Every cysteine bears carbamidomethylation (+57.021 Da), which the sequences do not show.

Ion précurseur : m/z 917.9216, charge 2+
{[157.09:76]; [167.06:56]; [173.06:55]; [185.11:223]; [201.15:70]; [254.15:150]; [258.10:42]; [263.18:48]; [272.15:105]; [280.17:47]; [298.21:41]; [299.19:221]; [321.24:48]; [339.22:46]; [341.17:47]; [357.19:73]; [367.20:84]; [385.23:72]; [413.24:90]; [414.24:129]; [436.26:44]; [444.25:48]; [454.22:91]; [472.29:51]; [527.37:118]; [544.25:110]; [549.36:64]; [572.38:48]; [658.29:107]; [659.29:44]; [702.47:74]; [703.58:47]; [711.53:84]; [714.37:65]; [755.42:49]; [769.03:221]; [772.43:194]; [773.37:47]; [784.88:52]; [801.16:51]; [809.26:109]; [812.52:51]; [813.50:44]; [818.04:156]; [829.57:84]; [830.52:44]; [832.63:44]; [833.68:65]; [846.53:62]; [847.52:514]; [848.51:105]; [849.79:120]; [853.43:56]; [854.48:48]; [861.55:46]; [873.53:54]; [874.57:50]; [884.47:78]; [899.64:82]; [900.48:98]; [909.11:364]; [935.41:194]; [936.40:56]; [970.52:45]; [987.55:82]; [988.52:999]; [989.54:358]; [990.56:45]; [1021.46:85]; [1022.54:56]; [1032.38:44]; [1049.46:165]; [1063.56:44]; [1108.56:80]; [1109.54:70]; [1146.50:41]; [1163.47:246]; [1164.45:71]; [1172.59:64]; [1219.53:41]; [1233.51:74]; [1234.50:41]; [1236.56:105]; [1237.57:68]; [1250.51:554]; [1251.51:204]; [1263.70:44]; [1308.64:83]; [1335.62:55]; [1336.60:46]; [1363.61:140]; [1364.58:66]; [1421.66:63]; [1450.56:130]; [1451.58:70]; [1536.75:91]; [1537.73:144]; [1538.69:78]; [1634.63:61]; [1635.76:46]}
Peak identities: {"y1 +R[+10.0083]": 185.11, "y2 +N": 299.19, "y3 +N": 413.24, "y4 +M": 544.25, "y5 +N": 658.29, "y6 +N": 772.43, "y7 +Y": 935.41, "y8 +N": 1049.46, "y9 +N": 1163.47, "y10 +S": 1250.51, "y11 +L": 1363.61, "y12 +S": 1450.56, "y13 +S": 1537.73, "y14 +P": 1634.63, "y14(2+)": 818.04, "y15(2+) +S": 861.55, "b2 +IS": 201.15, "b3 +P": 298.21, "b4 +S": 385.23, "b5 +S": 472.29, "b9": 900.48, "b10 +Y": 1063.56, "b14": 1536.75, "y1-H2O": 167.06, "y8-NH3": 1032.38, "y9-NH3": 1146.50, "y10-NH3": 1233.51, "b3-H2O": 280.17, "b4-H2O": 367.20, "b5-H2O": 454.22, "a2": 173.06, "a4": 357.19, "a5": 444.25, "precursor-H2O(2+)": 909.11, "y5 13C": 659.29, "y6 13C": 773.37, "y7 13C": 936.40, "y9 13C": 1164.45, "y10-NH3 13C": 1234.50, "y10 13C": 1251.51, "y11 13C": 1364.58, "y12 13C": 1451.58, "y13 13C": 1538.69, "y14 13C": 1635.76}
Leading candidate: ISPSSLSNNYNNMNNR[+10.0083]
How sure: confident, 99%
PTMs: a heavy SILAC label on R16
Chemical formula: C67[13C]6H117N21[15N]4O28S
Monoisotopic mass: 1833.8303 Da
Measured neutral mass: 1833.829 Da

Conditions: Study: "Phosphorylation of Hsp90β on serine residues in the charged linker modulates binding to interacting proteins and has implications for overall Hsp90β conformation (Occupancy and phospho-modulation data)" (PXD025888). The sample was sourced from Homo sapiens. Data were collected on Orbitrap Fusion. Fragment masses are of low resolution, good to about 0.5 m/z.